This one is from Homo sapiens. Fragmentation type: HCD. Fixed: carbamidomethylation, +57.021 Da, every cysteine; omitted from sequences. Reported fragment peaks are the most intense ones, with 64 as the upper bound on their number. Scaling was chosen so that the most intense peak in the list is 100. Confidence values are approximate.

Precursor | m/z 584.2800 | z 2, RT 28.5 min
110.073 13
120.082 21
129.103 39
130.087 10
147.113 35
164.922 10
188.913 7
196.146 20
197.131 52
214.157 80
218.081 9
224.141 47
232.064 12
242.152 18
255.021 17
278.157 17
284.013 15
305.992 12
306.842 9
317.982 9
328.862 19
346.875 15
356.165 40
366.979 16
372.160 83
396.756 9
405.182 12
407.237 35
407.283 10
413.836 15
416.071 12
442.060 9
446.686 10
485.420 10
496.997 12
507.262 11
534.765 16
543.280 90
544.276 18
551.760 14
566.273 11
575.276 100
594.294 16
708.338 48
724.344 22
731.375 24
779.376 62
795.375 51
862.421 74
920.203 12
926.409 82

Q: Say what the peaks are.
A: 147.113 (y1 +K), 278.157 (y2 +M), 507.262 (y4 +TQ), 594.294 (y5 +S), 708.338 (y6 +N), 779.376 (y7 +A), 926.409 (y8 +M[+15.9949]), 242.152 (b2 +QL), 129.103 (y1-H2O), 130.087 (y1-NH3), 224.141 (b2-H2O), 372.160 (b3-NH3), 214.157 (a2), 575.276 (prec-H2O++)

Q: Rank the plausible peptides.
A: QLM[+15.9949]ANSTQMK
Reliability: 0.90

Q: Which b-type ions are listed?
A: b2.

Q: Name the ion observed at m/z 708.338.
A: The peak at m/z 708.338 belongs to y6, i.e. the last 6 residues (NSTQMK), charge 1+.